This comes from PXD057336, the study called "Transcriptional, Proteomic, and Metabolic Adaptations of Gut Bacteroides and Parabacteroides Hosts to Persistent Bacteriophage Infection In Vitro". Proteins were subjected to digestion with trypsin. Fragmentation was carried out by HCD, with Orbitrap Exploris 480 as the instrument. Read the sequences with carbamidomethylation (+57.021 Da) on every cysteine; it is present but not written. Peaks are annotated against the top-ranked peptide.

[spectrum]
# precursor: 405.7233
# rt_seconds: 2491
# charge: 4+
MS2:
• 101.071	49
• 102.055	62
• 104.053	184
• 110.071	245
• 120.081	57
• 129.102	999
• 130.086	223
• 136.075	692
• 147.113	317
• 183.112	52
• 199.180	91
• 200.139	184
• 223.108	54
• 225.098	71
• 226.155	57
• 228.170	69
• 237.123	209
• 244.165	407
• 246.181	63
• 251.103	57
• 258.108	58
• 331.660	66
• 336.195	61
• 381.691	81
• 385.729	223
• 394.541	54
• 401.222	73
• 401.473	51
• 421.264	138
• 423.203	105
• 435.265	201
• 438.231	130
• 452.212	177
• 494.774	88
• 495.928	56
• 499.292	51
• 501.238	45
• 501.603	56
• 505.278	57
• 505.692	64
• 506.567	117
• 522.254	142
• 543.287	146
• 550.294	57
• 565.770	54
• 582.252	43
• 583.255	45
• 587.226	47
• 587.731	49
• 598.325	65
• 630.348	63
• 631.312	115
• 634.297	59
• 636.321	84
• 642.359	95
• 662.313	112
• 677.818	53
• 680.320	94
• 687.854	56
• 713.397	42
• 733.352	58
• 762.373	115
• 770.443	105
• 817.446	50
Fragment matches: {"y1 +K": 147.113, "y2 +P": 244.165, "y4 +DY": 522.254, "y6 +GT": 680.320, "b2 +VK": 228.170, "b5^3 +ITR": 200.139, "b7 +GD": 770.443, "b7^2": 385.729, "b8^2 +V": 435.265, "b10^2 +AG": 499.292, "y1-18": 129.102, "y1-17": 130.086, "y2-18": 226.155, "y6-18": 662.313, "y6-18^2": 331.660, "y7-18": 733.352, "y12-18^2": 631.312, "y13-18^2": 687.854, "b12-18^2": 598.325, "precursor-18^4": 401.222, "Imm-Y": 136.075, "precursor-18^4 13C": 401.473}
First choice: VKITRGDVAGTDYPK 99%
Modifications: none | Chemical formula: C71H118N20O23 | Monoisotopic mass: 1618.8679 Da | Precursor mass error: -2.3 ppm | Matched intensity: 56% | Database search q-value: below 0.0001 | Measured neutral mass: 1618.864 Da | Residues the ladder does not order: V1-K2, I3-R5, G6-D7, D12-Y13